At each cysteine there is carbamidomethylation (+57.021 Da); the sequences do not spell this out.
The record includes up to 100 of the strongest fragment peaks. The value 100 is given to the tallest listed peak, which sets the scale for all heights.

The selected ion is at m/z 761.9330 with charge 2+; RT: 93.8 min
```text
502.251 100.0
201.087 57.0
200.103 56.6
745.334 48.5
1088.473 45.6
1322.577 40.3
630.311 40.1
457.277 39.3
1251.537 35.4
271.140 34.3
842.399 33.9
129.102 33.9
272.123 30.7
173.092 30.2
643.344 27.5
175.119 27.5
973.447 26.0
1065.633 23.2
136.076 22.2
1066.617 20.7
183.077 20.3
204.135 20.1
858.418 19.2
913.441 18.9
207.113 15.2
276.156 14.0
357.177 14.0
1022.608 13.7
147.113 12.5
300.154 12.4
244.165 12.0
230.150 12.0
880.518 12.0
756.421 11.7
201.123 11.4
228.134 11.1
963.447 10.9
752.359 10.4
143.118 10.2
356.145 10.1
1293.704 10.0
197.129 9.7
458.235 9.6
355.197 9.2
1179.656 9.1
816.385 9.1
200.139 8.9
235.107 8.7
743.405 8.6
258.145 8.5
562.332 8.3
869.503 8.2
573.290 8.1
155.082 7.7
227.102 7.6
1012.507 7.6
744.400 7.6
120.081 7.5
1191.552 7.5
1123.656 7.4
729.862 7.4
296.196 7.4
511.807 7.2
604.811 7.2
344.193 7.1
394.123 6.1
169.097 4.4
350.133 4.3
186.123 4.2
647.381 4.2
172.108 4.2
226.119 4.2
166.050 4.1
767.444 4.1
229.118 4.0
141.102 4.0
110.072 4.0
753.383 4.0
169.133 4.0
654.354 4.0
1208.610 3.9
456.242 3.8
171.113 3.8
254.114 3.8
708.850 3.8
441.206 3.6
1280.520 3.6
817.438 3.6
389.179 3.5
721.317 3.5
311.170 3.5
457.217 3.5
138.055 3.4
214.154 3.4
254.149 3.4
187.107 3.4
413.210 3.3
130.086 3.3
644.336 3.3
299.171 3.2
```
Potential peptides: {"TKNNPVLIGEPGVGK": "99%"}
Elemental formula: C67H115N19O21; Monoisotopic mass: 1521.8515 Da; Precursor neutral mass: 1521.851 Da; Order not shown by the fragments: T1-K2, P5-V6, G9-E10, P11-V13
Peak labels:
129.102	y1-18
130.086	y1-17
147.113	y1
186.123	y2-18
187.107	y2-17
204.135	y2
230.150	b2
344.193	b3
441.206	b4-17
457.277	y5
458.235	b4
643.344	y7
654.354	b6
756.421	y8
767.444	b7
869.503	y9
880.518	b8
1065.633	y11
1179.656	y12
1293.704	y13

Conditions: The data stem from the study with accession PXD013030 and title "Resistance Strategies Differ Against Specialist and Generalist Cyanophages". Experimental condition: organism: Synechococcus; treatment: cyanophage infection. The proteins were cleaved with trypsin. Instrument: Q Exactive; fragmentation: HCD.